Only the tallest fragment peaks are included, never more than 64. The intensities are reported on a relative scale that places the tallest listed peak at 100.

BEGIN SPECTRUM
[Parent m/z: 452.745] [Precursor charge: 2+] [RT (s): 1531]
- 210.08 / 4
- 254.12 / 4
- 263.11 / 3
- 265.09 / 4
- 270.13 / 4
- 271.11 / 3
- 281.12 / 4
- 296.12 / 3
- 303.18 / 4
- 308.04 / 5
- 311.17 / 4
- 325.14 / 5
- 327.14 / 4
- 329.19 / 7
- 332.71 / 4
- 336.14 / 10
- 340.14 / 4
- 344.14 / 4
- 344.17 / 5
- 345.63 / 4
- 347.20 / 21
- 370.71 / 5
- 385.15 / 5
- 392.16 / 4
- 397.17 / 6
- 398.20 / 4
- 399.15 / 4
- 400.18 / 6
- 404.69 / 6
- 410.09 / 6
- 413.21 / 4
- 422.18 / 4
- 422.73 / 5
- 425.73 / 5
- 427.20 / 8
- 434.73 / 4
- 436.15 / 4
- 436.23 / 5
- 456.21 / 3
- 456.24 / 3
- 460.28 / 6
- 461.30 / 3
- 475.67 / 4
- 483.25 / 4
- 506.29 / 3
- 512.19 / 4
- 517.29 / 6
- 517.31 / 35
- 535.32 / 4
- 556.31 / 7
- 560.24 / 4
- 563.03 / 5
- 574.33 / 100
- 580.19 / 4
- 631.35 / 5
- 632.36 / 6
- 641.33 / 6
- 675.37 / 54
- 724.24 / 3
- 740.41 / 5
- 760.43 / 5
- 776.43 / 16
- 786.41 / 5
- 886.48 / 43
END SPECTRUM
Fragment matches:
y6 574.33
y7 675.37
y5 517.31
y3 347.20
y8 776.43
b5-H2O 427.20
y3-H2O 329.19
y6-H2O 556.31
y4 460.28
b7-H2O 641.33
Best match: QTTGGLTAR, 99%
Mods: none
Molecular formula: C36H65N13O14
Intensity explained: 48%
Backbone bonds with an ion: 6 of 8
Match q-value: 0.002
Termini: one end was not made by the enzyme
Order not fixed by the main ion series: T7-R9

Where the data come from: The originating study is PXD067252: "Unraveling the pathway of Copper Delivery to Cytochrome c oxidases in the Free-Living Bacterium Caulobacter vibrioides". The origin of the sample is Caulobacter vibrioides NA1000. Sample details: strain: NA1000; material: whole cells. Cleaved with trypsin. Analysis was carried out on timsTOF Pro.